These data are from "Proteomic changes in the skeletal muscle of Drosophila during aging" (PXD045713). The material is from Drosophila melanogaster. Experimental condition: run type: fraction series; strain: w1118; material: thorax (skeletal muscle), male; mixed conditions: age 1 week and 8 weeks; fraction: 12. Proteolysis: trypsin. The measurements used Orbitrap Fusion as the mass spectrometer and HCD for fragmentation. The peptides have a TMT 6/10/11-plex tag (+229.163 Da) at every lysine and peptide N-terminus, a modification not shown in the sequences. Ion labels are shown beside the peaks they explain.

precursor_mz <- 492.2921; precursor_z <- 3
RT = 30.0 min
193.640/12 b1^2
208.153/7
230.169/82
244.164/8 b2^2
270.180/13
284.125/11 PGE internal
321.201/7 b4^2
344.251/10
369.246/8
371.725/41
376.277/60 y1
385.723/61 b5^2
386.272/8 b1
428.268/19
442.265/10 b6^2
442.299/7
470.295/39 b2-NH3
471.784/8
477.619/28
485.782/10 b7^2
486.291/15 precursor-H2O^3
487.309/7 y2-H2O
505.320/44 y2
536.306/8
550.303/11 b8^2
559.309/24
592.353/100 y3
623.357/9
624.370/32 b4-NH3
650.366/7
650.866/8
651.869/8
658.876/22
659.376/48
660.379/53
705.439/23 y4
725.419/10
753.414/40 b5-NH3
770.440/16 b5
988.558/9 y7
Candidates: {"RTPGELSEK": "secure, 99%"}
Bonds covered: 7 of 8
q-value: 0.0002
Observed mass: 1473.854 Da
Order not fixed by the main ion series: P3-G4